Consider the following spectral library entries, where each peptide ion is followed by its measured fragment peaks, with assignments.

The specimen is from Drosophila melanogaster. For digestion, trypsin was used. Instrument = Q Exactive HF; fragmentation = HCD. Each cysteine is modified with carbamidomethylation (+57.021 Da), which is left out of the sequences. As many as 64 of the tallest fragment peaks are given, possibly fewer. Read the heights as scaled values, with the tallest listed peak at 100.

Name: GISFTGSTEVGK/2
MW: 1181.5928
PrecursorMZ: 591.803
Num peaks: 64
84.045 7 imm(E-18)
84.082 11 imm(K-17)
86.097 67 imm(L/I)
101.072 6
102.055 4 imm(E)
110.072 19
115.087 6
120.081 26 imm(F)
129.102 12 y1-18
130.087 12 y1-17
136.076 100
143.081 4
143.118 74 a2
147.112 20 y1
158.092 5
171.113 17 b2
175.119 19
181.097 24
185.166 5
186.228 4
197.130 4
199.181 23
201.123 5
204.134 6 y2
207.113 37
226.119 5
227.175 12
232.140 5
235.107 17
240.098 29
240.135 5 b3-18
244.093 4
258.109 19
258.146 14 b3
271.129 5
274.213 4
275.101 6
292.129 14
302.756 4
303.204 7 y3
305.161 11
307.145 11
322.187 31
406.210 4
419.015 6
432.254 7
477.787 5
497.745 4 y10-18^2+
567.244 5
582.273 5
608.274 14
616.289 6
637.301 4
638.297 5
676.330 5
677.345 25 y7
777.358 5
778.393 29 y8
808.388 22
890.415 18
891.439 12
925.470 6 y9
954.567 7
1012.494 18 y10
Certainty: 99%